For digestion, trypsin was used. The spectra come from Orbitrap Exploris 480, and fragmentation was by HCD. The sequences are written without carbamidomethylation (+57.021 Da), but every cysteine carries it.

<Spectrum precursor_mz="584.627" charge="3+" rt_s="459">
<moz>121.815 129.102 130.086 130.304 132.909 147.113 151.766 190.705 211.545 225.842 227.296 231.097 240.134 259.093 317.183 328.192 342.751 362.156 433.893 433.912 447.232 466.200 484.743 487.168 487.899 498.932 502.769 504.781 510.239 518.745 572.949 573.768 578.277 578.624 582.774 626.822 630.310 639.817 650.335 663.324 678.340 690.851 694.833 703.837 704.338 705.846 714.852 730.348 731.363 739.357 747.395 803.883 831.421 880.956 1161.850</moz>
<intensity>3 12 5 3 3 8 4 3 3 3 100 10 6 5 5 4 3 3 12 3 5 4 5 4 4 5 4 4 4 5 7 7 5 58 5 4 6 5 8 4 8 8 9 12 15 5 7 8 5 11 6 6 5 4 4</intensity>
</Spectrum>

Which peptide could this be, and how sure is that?
EELQRQHDQLEAQK
Reliability: almost certain, 99%

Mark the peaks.
147.113 = y1 | 831.421 = y7 | 484.743 = y8^2+ | 626.822 = y10^2+ | 690.851 = y11^2+ | 747.395 = y12^2+ | 259.093 = b2 | 518.745 = b8^2+ | 582.774 = b9^2+ | 703.837 = b11^2+ | 739.357 = b12^2+ | 129.102 = y1-H2O | 130.086 = y1-NH3 | 573.768 = b9-H2O^2+ | 630.310 = b10-H2O^2+ | 694.833 = b11-H2O^2+ | 730.348 = b12-H2O^2+ | 231.097 = a2 | 578.624 = parent-H2O^3+ | 704.338 = b11^2+ 13C